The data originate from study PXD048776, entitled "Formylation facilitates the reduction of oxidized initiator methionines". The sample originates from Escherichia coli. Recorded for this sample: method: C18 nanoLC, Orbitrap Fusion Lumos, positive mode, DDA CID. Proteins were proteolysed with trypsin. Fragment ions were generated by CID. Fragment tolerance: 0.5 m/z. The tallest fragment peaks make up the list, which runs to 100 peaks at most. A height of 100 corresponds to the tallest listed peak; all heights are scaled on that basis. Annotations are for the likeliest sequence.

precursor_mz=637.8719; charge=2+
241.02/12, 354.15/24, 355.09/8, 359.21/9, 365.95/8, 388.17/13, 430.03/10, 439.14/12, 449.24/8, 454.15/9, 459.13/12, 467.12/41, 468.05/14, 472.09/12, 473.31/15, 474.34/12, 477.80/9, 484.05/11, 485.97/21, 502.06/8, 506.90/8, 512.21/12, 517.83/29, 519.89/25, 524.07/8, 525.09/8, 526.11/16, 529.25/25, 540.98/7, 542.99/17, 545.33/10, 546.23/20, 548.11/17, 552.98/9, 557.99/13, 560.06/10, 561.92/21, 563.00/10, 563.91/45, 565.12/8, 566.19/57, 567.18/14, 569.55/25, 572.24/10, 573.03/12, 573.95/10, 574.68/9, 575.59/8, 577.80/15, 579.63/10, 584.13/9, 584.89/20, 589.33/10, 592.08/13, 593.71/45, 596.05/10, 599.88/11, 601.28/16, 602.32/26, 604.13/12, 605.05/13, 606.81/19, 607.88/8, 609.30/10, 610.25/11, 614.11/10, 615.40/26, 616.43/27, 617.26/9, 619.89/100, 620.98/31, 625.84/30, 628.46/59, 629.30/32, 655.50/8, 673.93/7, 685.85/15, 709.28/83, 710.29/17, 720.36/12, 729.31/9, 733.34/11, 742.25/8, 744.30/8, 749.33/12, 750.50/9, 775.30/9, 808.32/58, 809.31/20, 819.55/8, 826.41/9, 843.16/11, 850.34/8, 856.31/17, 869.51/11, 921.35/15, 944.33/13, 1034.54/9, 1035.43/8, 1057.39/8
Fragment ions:
b2 241.02
b3 354.15
y4 388.17
a4 439.14
b4-H2O 449.24
y5 459.13
b4 467.12
b4 13C 468.05
y10^2+ 517.83
y6 546.23
b5 566.19
b5 13C 567.18
prec-H2O^2+ 628.46
y7 709.28
y7 13C 710.29
b6 729.31
y8 808.32
y8 13C 809.31
y9 921.35
b9 944.33
y10 1034.54
Candidate: [Delta:H(2)C(2)]-VDLLVYSAGIAK
Estimated confidence: 0.80
Lower-ranked matches: other, probability 0.20
Precursor neutral mass: 1273.729 Da